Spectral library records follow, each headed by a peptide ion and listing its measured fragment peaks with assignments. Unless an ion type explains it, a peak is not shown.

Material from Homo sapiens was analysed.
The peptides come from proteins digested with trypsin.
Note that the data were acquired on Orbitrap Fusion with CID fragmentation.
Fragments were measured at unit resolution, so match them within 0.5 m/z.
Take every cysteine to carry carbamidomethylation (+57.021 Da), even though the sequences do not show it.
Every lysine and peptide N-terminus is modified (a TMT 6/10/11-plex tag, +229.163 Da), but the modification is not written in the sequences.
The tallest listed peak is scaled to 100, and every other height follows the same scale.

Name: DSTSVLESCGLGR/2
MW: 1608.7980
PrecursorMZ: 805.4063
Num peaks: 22
345.37 21 y3 or b1
432.31 10 b2
545.34 7 y5-NH3
562.23 8 y5
620.27 18 b4
633.26 14 y12²⁺
649.29 69 y6
650.35 8 y6 M+1
691.42 14 a5
701.22 15 b5-H2O
719.29 40 b5
720.25 11 b5 M+1
761.31 9 y7-NH3
796.40 100 parent-H2O²⁺
832.32 27 b6
891.19 23 y8
961.32 56 b7
990.35 13 y9
1178.32 13 y11
1265.47 50 y12
1266.51 14 y12 M+1
1435.63 10 b12
Conf.: 99%